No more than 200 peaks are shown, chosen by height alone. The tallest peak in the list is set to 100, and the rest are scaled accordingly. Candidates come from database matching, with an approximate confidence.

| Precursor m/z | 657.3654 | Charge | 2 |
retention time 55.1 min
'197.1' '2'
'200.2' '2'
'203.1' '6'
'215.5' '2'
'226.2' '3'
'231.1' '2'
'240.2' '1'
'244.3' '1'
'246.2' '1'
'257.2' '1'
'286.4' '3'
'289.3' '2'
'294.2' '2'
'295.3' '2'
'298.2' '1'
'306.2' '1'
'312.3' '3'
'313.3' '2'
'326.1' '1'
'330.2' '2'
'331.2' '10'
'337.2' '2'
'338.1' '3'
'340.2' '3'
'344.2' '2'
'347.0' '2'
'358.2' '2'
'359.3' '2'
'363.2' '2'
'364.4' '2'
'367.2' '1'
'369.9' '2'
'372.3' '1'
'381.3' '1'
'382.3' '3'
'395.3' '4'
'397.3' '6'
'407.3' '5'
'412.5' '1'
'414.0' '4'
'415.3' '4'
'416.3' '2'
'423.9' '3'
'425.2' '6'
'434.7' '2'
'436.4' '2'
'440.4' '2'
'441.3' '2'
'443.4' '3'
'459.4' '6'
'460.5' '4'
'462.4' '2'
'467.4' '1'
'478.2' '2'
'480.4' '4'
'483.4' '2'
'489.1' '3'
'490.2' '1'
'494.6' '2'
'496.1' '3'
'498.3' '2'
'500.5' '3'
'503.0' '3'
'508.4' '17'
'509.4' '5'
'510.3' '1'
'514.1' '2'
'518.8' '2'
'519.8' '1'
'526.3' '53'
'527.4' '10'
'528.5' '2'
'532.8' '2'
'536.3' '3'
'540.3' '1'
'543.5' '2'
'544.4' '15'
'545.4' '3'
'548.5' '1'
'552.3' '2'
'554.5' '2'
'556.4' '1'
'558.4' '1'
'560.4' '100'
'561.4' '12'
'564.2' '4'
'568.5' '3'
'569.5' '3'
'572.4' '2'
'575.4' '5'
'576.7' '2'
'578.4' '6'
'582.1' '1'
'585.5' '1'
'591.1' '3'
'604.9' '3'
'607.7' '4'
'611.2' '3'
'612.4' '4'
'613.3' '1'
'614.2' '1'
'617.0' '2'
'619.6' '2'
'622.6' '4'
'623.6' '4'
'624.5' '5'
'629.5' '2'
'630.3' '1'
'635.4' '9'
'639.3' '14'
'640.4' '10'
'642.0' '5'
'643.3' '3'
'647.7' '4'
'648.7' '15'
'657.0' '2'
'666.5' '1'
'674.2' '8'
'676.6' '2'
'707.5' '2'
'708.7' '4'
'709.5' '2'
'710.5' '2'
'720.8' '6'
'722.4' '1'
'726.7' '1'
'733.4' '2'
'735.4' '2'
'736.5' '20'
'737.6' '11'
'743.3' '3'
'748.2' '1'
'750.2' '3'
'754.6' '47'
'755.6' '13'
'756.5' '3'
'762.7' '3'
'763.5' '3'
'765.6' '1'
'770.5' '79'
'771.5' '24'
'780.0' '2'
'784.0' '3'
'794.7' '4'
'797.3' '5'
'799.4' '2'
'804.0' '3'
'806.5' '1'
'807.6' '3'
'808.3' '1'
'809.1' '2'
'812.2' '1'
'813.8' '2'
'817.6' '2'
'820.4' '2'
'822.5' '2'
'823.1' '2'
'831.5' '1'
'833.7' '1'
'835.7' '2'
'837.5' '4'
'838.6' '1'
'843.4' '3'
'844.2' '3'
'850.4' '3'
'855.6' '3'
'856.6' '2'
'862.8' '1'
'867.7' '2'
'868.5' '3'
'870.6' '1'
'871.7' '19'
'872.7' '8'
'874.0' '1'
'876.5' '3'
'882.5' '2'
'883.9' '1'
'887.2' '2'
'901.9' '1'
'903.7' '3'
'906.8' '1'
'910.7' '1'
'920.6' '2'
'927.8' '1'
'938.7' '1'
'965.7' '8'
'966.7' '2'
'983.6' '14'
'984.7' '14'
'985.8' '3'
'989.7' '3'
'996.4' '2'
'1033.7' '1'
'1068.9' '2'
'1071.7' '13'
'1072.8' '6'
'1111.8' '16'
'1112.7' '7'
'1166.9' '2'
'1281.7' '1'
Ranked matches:
- ELSLTPITGAKPS [very strong]
PTMs: none; Chemical formula: C58H100N14O20; Monoisotopic mass: 1312.7238 Da; Intensity explained: 56%; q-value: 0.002; Protein: Protein Wiz (WIZ, O95785); Position in protein: 1333-1345; Peptide ends: one end was not made by the enzyme; Residues whose order the peaks leave open: E1-L2, P6-I7, G9-A10, P12-S13
Matched peaks: y(2) at 203.1; y(3) at 331.2; y(5) at 459.4; y(6) at 560.4; y(8) at 770.5; y(9) at 871.7; y(10) at 984.7; y(11) at 1071.7; b(3) at 330.2; b(4) at 443.4; b(5) at 544.4; b(7) at 754.6; b(8) at 855.6; b(10) at 983.6; b(11) at 1111.8; b(3)-H2O at 312.3; b(5)-H2O at 526.3; b(7)-H2O at 736.5; b(8)-H2O at 837.5; b(10)-H2O at 965.7; a(4) at 415.3; prec-H2O(2+) at 648.7; b(5)-H2O iso1 at 527.4; b(5) iso1 at 545.4; y(6) iso1 at 561.4; b(7)-H2O iso1 at 737.6; b(7) iso1 at 755.6; y(8) iso1 at 771.5; b(8)-H2O iso1 at 838.6; b(8) iso1 at 856.6; y(9) iso1 at 872.7; y(10) iso1 at 985.8; y(11) iso1 at 1072.8; b(11) iso1 at 1112.7

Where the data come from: The sample comes from Homo sapiens. The enzyme used for digestion was trypsin. Fragmentation by CID; spectra measured on LTQ Orbitrap Velos. MS2 resolution: low (0.5 m/z tolerance).